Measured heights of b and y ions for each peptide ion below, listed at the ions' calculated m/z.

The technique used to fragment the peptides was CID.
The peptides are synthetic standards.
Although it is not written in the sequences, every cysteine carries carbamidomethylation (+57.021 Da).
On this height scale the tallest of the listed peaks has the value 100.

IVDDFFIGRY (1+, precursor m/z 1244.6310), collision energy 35
395.204	1	y3
443.214	1	b4
508.288	1	y4
590.282	1	b5
655.356	2	y5
737.350	4	b6
802.425	100	y6
850.435	1	b7
907.456	1	b8
917.452	70	y7
1032.479	3	y8
1063.557	15	b9
1131.547	1	y9

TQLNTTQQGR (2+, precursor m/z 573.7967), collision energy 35
175.119	2	y1
230.114	41	b2
232.140	9	y2
343.198	24	b3
360.199	21	y3
402.702	1	y7++
457.241	10	b4
459.244	7	y8++
488.258	17	y4
523.273	4	y9++
558.288	12	b5
589.305	28	y5
659.336	4	b6
690.353	27	y6
787.394	8	b7
804.396	65	y7
915.453	6	b8
917.480	100	y8
972.474	2	b9
1045.538	1	y9

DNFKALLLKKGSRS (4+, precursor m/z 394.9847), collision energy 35
175.095	1	y3++
203.606	1	y4++
221.470	1	y6+++
230.077	7	b2
253.124	1	b4++
259.164	3	y7+++
262.151	1	y2
267.653	3	y5++
288.642	1	b5++
296.859	11	y8+++
331.701	18	y6++
334.554	9	y9+++
345.184	3	b6++
348.546	1	b9+++
349.183	2	y3
358.233	22	y10+++
377.146	8	b3
388.243	32	y7++
400.931	5	y11+++
406.204	6	y4
410.252	1	b11+++
439.263	1	b12+++
444.785	83	y8++
449.954	100	y12+++
487.968	12	y13+++
501.327	10	y9++
505.241	2	b4
522.316	1	b9++
534.299	7	y5
536.846	20	y10++
576.278	9	b5
586.364	1	b10++
600.893	2	y11++
658.390	1	b12++
662.394	1	y6
674.427	1	y12++
689.362	6	b6
731.449	1	y13++
775.478	1	y7
802.446	1	b7
915.530	1	b8

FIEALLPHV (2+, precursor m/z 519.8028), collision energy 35
233.145	46	y4++
255.145	8	y2
261.160	39	b2
289.687	1	y5++
325.205	1	y6++
352.198	40	y3
390.202	16	b3
446.269	4	y8++
461.239	28	b4
461.263	28	b8++
465.282	63	y4
574.324	43	b5
578.366	25	y5
649.403	29	y6
687.408	26	b6
778.446	100	y7
784.460	1	b7
891.530	1	y8
921.519	1	b8

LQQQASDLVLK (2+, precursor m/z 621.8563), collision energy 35
242.150	30	b2
260.197	12	y2
294.192	1	y5++
359.265	9	y3
370.208	11	b3
373.226	1	y7++
437.256	1	y8++
472.349	9	y4
498.267	8	b4
501.285	27	y9++
565.314	15	y10++
569.304	13	b5
587.376	8	y5
656.336	3	b6
674.408	31	y6
745.445	33	y7
771.363	6	b7
873.504	36	y8
884.447	6	b8
983.516	21	b9
1001.563	100	y9
1096.600	10	b10
1129.621	1	y10

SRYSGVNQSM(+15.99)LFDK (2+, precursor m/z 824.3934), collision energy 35
244.140	10	b2
262.140	22	y2
382.688	3	b7++
407.204	4	b3
409.208	50	y3
446.717	2	b8++
490.233	4	b9++
494.236	15	b4
522.292	45	y4
549.268	3	y9++
551.257	14	b5
563.751	23	b10++
620.293	20	b11++
621.295	4	y11++
650.326	78	b6
669.328	23	y5
693.827	12	b12++
702.827	9	y12++
751.341	53	b13++
756.360	35	y6
764.369	42	b7
884.418	7	y7
892.427	65	b8
979.459	37	b9
998.461	37	y8
1097.530	7	y9
1126.495	57	b10
1154.551	13	y10
1239.579	68	b11
1241.583	20	y11
1386.647	72	b12
1404.646	20	y12
1501.674	100	b13

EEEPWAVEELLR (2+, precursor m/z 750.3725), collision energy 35
259.092	2	b2
288.203	5	y2
388.135	8	b3
401.287	7	y3
485.188	1	b4
508.282	2	y8++
530.330	17	y4
556.809	70	y9++
621.330	15	y10++
659.372	100	y5
671.267	5	b5
685.851	2	y11++
742.304	31	b6
758.441	49	y6
829.478	32	y7
841.373	18	b7
970.415	4	b8
1015.557	4	y8
1099.458	1	b9
1112.610	58	y9
1212.542	3	b10
1241.652	7	y10
1325.626	5	b11
1370.695	1	y11

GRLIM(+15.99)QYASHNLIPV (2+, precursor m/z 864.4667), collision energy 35
327.214	1	b3
328.223	1	y3
439.731	1	b7++
440.298	1	b4
441.307	1	y4
475.250	1	b8++
507.274	1	y9++
555.350	1	y5
571.304	1	y10++
587.295	1	b10++
587.333	1	b5
644.317	3	b11++
644.821	2	y11++
692.409	1	y6
700.859	19	b12++
701.363	11	y12++
715.392	1	b6
757.401	100	b13++
757.905	100	y13++
779.441	1	y7
805.927	1	b14++
835.956	1	y14++
850.478	1	y8
878.455	1	b7
949.492	1	b8
1013.541	1	y9
1036.524	1	b9
1141.600	1	y10
1173.583	1	b10
1287.626	1	b11
1288.635	1	y11
1400.710	1	b12
1401.719	1	y12
1513.794	3	b13
1514.804	2	y13

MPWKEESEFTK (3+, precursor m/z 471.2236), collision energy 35
147.113	1	y1
198.118	1	y3++
229.101	1	b2
248.160	1	y2
272.141	1	b4++
306.155	1	y5++
370.677	1	y6++
395.229	1	y3
401.184	1	b6++
415.180	1	b3
435.198	1	y7++
499.245	1	y8++
509.221	1	b8++
524.271	1	y4
543.275	1	b4
582.755	1	b9++
592.285	14	y9++
611.304	1	y5
633.279	1	b10++
640.812	100	y10++
672.317	1	b5
740.346	1	y6
801.360	1	b6
869.389	1	y7
888.392	1	b7
997.484	1	y8
1017.435	1	b8
1164.503	1	b9
1183.563	1	y9

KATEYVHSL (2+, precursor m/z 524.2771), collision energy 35
200.139	7	b2
215.618	1	b4++
219.134	20	y2
228.134	1	y4++
301.187	2	b3
346.684	1	b6++
356.193	25	y3
374.187	1	y6++
415.214	98	b7++
424.711	2	y7++
430.230	9	b4
455.261	7	y4
458.730	100	b8++
460.230	1	y8++
593.293	7	b5
618.325	16	y5
692.361	49	b6
747.367	6	y6
829.420	39	b7
848.415	29	y7
916.452	1	b8
919.452	40	y8

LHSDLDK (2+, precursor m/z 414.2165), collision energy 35
147.113	10	y1
227.108	2	b4++
251.150	71	b2
262.140	3	y2
289.145	2	y5++
338.182	6	b3
341.164	2	b6++
357.674	100	y6++
375.224	29	y3
453.209	17	b4
490.251	14	y4
566.293	3	b5
577.283	100	y5
681.320	20	b6
714.342	8	y6